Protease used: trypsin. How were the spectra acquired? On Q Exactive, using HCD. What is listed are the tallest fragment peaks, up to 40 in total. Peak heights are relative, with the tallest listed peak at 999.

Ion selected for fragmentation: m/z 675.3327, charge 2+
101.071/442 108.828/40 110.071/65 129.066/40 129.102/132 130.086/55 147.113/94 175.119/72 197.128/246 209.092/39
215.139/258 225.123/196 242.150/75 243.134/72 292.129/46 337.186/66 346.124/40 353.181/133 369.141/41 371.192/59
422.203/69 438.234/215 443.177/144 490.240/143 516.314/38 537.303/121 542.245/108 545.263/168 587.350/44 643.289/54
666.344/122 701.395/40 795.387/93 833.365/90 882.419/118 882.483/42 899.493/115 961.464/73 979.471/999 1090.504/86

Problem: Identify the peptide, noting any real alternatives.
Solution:
#1 ELQPSEEVTW[+3.9949]K - 0.90

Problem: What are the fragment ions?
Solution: immonium Q at 101.071 | y1-H2O+ at 129.102 | y1-NH3+ at 130.086 | y1+ at 147.113 | a2+ at 215.139 | b2-H2O+ at 225.123 | int. LQ at 242.150 | b2+ at 243.134 | int. TW[+3.9949] at 292.129 | y2+ at 337.186 | int. SEE at 346.124 | b3-H2O+ at 353.181 | b3+ at 371.192 | y3+ at 438.234 | int. PSEE at 443.177 | y8++ at 490.240 | y4+ at 537.303 | int. PSEEV at 542.245 | y9-H2O++ at 545.263 | int. PSEEVT at 643.289 | y5+ at 666.344 | y6+ at 795.387 | y7+ at 882.419 | y8-H2O+ at 961.464 | y8+ at 979.471 | y9-NH3+ at 1090.504